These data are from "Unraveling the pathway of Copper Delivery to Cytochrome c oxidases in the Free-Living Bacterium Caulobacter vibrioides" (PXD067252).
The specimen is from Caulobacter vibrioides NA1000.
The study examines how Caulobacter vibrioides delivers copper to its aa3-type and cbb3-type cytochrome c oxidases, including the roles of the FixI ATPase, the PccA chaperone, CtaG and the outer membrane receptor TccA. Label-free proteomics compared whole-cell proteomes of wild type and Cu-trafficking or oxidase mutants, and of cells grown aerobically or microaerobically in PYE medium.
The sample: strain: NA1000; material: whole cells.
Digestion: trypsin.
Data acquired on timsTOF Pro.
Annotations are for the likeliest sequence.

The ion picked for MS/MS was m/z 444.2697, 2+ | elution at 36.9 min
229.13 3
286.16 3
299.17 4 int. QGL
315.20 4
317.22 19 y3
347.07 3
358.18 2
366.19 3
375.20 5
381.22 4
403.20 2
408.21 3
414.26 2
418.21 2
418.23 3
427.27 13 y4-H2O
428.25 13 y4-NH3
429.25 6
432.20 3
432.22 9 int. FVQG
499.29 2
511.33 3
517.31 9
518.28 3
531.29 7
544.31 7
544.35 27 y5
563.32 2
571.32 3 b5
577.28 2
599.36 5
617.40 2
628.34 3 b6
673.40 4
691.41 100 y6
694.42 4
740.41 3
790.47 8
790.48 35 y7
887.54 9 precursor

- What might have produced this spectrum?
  {"PVFVQGLK": "99%"}

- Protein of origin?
  DUF1993 domain-containing protein (CCNA_03769, A0A0H3CD32), residues 11 to 18.

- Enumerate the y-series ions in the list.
  y3, y5, y6 and y7.

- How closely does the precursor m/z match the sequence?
  Theoretical m/z 444.2711; mass error -3.1 ppm.

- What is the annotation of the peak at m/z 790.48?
  The peak at m/z 790.48 is assigned to y7, which represents the last 7 residues (VFVQGLK), charge 1+.